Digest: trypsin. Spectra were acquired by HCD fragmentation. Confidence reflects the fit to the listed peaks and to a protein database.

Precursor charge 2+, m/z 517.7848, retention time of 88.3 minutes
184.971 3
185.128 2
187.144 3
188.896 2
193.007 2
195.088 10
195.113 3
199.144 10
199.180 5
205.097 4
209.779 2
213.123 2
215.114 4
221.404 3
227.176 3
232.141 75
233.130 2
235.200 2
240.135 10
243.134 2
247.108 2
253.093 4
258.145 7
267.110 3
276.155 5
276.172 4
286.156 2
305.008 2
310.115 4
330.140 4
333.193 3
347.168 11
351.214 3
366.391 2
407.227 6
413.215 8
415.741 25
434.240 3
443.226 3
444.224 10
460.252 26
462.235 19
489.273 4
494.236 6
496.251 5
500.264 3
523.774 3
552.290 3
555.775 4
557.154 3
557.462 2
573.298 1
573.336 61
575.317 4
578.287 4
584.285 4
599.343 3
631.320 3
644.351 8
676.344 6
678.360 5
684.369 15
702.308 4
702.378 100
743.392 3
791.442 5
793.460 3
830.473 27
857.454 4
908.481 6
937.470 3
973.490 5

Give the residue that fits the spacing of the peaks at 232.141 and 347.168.
The spacing of 115.027 matches aspartate (D), whose residue mass is 115.027.

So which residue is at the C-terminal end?
It is arginine (R).

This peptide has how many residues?
Length: 9 residues.

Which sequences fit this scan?
GFKEIIDGR
Chance of being right: 99%

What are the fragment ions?
199.180 [internal II-CO] | 205.097 [b2] | 215.114 [y2-NH3] | 227.176 [internal II] | 232.141 [y2] | 240.135 [internal KE-H2O] | 243.134 [internal EI] | 258.145 [internal KE] | 276.172 [internal FK] | 330.140 [y3-NH3] | 333.193 [b3] | 347.168 [y3] | 407.227 [y7-NH3^2] | 415.741 [y7^2] | 434.240 [a4] | 443.226 [y4-NH3] | 444.224 [b4-H2O] | 460.252 [y4] | 462.235 [b4] | 489.273 [y8^2] | 573.336 [y5] | 575.317 [b5] | 684.369 [y6-H2O] | 702.378 [y6] | 830.473 [y7]

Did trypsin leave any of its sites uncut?
The sequence shows 1: after K3.